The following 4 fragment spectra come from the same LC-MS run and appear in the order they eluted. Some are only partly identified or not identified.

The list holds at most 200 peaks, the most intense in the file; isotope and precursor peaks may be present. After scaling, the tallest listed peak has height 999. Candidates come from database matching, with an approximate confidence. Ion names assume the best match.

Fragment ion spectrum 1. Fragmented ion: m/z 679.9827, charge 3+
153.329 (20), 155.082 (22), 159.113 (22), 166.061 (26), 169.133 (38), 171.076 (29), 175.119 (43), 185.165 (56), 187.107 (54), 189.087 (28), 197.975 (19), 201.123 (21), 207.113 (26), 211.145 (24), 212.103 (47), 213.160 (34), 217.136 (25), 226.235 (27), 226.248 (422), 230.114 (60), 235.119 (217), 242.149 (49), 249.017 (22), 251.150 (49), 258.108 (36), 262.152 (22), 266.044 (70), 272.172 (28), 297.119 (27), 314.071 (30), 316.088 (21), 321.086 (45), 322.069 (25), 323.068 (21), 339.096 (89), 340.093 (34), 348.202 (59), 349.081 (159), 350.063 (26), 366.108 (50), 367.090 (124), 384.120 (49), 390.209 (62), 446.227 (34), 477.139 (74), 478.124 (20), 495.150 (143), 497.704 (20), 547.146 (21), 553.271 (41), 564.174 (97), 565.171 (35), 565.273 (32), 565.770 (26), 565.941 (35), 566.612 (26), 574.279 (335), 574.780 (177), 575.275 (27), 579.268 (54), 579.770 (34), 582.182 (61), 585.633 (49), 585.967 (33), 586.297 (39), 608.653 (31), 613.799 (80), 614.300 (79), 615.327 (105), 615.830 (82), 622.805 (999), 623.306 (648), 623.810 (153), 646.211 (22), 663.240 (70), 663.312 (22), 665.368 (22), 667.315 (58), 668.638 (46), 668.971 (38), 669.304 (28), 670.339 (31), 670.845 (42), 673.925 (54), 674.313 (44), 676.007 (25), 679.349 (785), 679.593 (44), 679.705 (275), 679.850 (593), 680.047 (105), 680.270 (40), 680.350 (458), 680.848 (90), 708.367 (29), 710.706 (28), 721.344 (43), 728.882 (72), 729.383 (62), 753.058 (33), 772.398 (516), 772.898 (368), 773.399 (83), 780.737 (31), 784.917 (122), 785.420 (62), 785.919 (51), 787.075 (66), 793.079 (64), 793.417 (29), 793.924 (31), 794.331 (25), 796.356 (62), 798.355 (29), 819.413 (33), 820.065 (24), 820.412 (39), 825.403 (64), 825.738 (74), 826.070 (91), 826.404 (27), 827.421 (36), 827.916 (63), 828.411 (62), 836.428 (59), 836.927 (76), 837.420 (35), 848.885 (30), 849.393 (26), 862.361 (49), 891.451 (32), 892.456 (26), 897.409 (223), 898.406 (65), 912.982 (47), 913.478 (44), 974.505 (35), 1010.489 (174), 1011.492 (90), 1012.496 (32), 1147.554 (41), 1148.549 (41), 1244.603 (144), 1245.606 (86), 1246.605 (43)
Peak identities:
  175.119 y1
  262.152 y2
  390.209 y4
  553.271 y5
  667.315 y6
  796.356 y7
  897.409 y8
  1010.489 y9
  1147.554 y10
  574.279 y10^2
  1244.603 y11
  622.805 y11^2
  728.882 y13^2
  772.398 y14^2
  836.428 y15^2
  266.044 b2
  367.090 b3
  495.150 b4
  582.182 b5
  794.331 b7
  565.273 y10-H2O^2
  613.799 y11-H2O^2
  670.339 y12-H2O^2
  827.421 y15-H2O^2
  827.916 y15-NH3^2
  249.017 b2-NH3
  349.081 b3-H2O
  350.063 b3-NH3
  477.139 b4-H2O
  478.124 b4-NH3
  564.174 b5-H2O
  663.240 b6-H2O
  339.096 a3
  674.313 p-NH3^3
  159.113 int(SV-CO)
  185.165 int(VI-CO)
  187.107 int(SV)
  211.145 int(IP)
  212.103 int(TQ-H2O)
  213.160 int(VI)
  230.114 int(TQ)
  235.119 int(PH)
  251.150 int(HL)
  348.202 int(IPH)
  565.770 y10-H2O^2 M+1
  574.780 y10^2 M+1
  614.300 y11-H2O^2 M+1
  623.306 y11^2 M+1
  623.810 y11^2 M+2
  670.845 y12-H2O^2 M+1
  729.383 y13^2 M+1
  772.898 y14^2 M+1
  773.399 y14^2 M+2
  828.411 y15-NH3^2 M+1
  836.927 y15^2 M+1
  898.406 y8 M+1
  1011.492 y9 M+1
  1012.496 y9 M+2
  1148.549 y10 M+1
  1245.606 y11 M+1
  1246.605 y11 M+2
Peptide matches:
  C[+47.9847]NTQSVIPHLTENYGASR, probable
Calculated mass: 2036.9222 Da

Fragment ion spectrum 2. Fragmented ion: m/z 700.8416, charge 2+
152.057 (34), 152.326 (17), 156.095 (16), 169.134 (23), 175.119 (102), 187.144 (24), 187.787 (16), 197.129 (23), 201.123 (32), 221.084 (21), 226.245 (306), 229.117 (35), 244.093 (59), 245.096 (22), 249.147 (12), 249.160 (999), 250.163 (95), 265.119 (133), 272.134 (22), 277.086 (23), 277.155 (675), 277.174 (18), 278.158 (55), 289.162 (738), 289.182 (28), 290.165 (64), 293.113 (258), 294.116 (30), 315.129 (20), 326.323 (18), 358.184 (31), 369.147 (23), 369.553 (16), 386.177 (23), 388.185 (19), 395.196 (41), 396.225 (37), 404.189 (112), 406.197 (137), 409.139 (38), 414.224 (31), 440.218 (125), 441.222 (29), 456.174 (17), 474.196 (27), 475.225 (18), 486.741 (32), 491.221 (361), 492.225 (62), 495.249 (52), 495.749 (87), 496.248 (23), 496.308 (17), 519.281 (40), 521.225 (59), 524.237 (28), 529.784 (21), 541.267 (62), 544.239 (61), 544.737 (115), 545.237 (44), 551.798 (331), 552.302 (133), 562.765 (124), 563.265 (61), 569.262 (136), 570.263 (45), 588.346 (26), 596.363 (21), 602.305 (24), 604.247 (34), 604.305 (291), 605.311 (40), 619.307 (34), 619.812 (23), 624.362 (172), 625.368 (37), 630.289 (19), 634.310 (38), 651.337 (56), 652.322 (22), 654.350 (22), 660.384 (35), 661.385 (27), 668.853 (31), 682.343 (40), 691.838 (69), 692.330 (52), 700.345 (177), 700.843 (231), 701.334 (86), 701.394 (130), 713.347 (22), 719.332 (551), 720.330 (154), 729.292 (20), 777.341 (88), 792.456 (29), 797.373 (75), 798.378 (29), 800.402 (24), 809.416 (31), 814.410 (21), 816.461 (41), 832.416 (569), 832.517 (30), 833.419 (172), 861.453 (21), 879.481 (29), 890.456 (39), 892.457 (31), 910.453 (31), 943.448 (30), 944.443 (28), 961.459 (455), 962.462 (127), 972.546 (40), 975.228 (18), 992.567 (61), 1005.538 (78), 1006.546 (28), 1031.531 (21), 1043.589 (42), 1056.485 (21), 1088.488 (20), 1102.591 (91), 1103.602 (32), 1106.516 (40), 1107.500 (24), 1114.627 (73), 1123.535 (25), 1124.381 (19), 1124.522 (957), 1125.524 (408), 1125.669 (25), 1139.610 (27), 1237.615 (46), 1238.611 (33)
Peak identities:
  175.119 y1
  289.162 y2
  404.189 y3
  491.221 y4
  604.305 y5
  719.332 y6
  832.416 y7
  961.459 y8
  1124.522 y9
  562.765 y9^2
  1237.615 y10
  619.307 y10^2
  277.155 b2
  440.218 b3
  569.262 b4
  682.343 b5
  797.373 b6
  910.453 b7
  272.134 y2-NH3
  386.177 y3-H2O
  474.196 y4-NH3
  814.410 y7-H2O
  943.448 y8-H2O
  1106.516 y9-H2O
  1107.500 y9-NH3
  249.160 a2
  541.267 a4
  654.350 a5
  691.838 p-H2O^2
  692.330 p-NH3^2
  700.843 p^2
  201.123 int(IS)
  229.117 int(LD)
  265.119 int(YE-CO)
  293.113 int(YE)
  388.185 int(LYE-H2O)
  406.197 int(LYE)
  519.281 int(LYEL)
  521.225 int(YELD)
  250.163 a2 M+1
  278.158 b2 M+1
  290.165 y2 M+1
  294.116 int(YE) M+1
  441.222 b3 M+1
  492.225 y4 M+1
  563.265 y9^2 M+1
  570.263 b4 M+1
  605.311 y5 M+1
  619.812 y10^2 M+1
  720.330 y6 M+1
  798.378 b6 M+1
  833.419 y7 M+1
  944.443 y8-H2O M+1
  962.462 y8 M+1
  1125.524 y9 M+1
  1238.611 y10 M+1
Peptide matches:
  YLYELDISN[+0.9840]NR, confident
Calculated mass: 1399.6620 Da

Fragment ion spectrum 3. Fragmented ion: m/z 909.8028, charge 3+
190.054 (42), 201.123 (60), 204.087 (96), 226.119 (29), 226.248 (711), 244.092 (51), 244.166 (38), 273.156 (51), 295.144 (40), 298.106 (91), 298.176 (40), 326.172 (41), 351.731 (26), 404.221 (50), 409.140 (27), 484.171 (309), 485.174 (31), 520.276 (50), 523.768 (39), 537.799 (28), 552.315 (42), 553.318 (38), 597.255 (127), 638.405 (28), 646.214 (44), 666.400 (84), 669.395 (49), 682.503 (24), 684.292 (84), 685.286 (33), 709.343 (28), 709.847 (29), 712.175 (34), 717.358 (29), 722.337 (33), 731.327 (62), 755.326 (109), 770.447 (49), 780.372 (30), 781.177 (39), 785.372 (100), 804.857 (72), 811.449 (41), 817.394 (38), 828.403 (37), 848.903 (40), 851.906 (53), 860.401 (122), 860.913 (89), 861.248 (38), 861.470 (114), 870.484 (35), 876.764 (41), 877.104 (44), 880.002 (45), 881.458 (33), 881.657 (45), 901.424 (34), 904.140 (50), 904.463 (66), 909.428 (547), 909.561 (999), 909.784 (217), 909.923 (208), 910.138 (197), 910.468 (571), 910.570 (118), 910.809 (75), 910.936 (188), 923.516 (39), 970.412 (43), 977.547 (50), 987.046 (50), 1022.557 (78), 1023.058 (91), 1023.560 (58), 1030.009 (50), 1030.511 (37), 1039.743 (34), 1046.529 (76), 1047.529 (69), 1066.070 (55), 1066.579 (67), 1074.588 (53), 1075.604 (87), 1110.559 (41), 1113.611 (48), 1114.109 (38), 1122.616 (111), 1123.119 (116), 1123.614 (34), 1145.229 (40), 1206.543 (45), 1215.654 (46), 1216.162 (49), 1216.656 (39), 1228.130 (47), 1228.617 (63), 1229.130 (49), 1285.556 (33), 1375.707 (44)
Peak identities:
  298.106 y2
  484.171 y4
  597.255 y5
  684.292 y6
  755.326 y7
  970.412 y9
  1206.543 y11
  1030.009 y19^2
  1228.130 y23^2
  273.156 b3
  669.395 b7
  770.447 b8
  987.046 b19^2
  1022.557 b20^2
  1066.070 b21^2
  1122.616 b22^2
  1215.654 b24^2
  409.140 y3-H2O
  552.315 b6-H2O
  870.484 b17-H2O^2
  1113.611 b22-H2O^2
  904.140 p-NH3^3
  298.176 int(PVT)
  485.174 y4 M+1
  1023.058 b20^2 M+1
  1023.560 b20^2 M+2
  1030.511 y19^2 M+1
  1066.579 b21^2 M+1
  1114.109 b22-H2O^2 M+1
  1123.119 b22^2 M+1
  1123.614 b22^2 M+2
  1216.162 b24^2 M+1
  1216.656 b24^2 M+2
Peptide matches:
  SGKPVTVTPEEGILIHVSQASLGEC[+47.9847]K, unlikely

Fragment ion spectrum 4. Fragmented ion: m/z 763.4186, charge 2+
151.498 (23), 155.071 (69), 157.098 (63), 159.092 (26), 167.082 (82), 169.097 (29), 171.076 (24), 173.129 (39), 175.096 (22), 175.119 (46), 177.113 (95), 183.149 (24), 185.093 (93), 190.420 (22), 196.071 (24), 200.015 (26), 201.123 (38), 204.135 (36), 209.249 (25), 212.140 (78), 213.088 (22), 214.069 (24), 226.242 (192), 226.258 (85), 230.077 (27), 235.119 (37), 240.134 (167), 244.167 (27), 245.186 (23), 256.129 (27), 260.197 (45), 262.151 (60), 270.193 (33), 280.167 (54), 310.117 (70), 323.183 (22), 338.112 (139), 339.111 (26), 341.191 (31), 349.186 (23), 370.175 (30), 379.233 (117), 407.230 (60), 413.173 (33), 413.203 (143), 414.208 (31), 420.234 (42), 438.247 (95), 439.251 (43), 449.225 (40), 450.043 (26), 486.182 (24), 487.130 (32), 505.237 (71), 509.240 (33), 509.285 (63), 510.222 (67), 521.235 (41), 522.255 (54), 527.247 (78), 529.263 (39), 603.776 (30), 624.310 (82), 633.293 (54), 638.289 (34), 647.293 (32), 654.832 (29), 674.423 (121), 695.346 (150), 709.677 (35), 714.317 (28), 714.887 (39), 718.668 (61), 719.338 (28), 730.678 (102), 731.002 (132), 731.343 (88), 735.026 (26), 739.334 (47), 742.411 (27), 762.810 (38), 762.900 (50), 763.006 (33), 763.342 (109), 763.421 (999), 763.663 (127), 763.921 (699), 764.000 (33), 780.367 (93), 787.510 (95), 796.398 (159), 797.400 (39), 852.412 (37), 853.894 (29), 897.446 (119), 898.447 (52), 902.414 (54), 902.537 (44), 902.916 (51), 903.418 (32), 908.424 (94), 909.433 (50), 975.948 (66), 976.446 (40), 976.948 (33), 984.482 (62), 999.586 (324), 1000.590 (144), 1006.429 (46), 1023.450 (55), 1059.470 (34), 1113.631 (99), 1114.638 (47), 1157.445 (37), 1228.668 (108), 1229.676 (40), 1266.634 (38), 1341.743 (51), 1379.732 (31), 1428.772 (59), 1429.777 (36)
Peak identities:
  260.197 y2
  674.423 y6
  787.510 y7
  902.537 y8
  999.586 y9
  1113.631 y10
  1228.668 y11
  1341.743 y12
  1428.772 y13
  714.887 y13^2
  185.093 b2
  413.203 b4
  527.247 b5
  624.310 b6
  739.334 b7
  852.412 b8
  1266.634 b12
  1379.732 b13
  167.082 b2-H2O
  280.167 b3-H2O
  509.240 b5-H2O
  510.222 b5-NH3
  157.098 a2
  763.421 p^2
  414.208 b4 M+1
  763.921 p^2 M+1
  1000.590 y9 M+1
  1114.638 y10 M+1
  1229.676 y11 M+1
  1429.777 y13 M+1
Peptide matches:
  PSLDNPDLGPFLLK, confident
Calculated mass: 1524.8188 Da

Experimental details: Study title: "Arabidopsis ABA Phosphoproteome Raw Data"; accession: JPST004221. Sample species: Arabidopsis thaliana. Sample conditions: strain: Col-0; genotype: wild type; material: root; treatment: abscisic acid (ABA); dose: 50 µM; time: 0 min; extract: phosphopeptide enrichment (HAMMOC). Digestion was done with trypsin. MS/MS on Q Exactive, fragmentation by HCD.